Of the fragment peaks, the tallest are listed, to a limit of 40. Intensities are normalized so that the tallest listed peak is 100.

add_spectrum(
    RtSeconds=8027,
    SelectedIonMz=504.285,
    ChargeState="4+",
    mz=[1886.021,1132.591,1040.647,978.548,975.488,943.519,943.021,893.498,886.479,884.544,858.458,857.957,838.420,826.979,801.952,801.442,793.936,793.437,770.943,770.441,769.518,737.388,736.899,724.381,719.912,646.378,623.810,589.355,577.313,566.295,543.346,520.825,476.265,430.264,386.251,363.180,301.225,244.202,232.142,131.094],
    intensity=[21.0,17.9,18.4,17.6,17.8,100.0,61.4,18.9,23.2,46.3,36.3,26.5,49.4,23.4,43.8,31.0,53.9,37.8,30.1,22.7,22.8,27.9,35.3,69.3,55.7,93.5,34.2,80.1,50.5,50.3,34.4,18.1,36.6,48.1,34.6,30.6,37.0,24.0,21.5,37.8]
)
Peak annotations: z1 (131.094); z2 (232.142); c2 (244.202); c3 (301.225); z3 (363.180); c4 (430.264); z4 (476.265); c9++ (520.825); c5 (543.346); z9++ (566.295); z5 (577.313); c10++ (589.355); z10++ (623.810); c11++ (646.378); c12++ (719.912); z6 (724.381); z12++ (736.899); c7 (769.518); c13++ (770.441); c13++ iso1 (770.943); z13++ (793.437); z13++ iso1 (793.936); c14++ (826.979); z7 (838.420); z14++ (857.957); z14++ iso1 (858.458); c8 (884.544); z15++ (886.479); c16++ (943.021); c16++ iso1 (943.519); z8 (975.488); c9 (1040.647); z9+H (1132.591); z16+H (1886.021)
Rank 1: LLGELILDRHNFTIMTK
P(correct): 50%
Lower-ranked matches: LLGELLLDRHNFTIMTK, 50%
The sequence fits with Ile and with Leu.

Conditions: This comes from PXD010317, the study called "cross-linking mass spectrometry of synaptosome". Taxon: Mus musculus. Recorded for this sample: run type: fraction series; strain: C57BL/6; material: hippocampus; extract: synaptosome fraction; treatment: DSSO cross-linking; fraction: SCX fraction 18. Proteins were proteolysed with trypsin. The instrument was LTQ Orbitrap Elite, and the fragmentation method was ETD.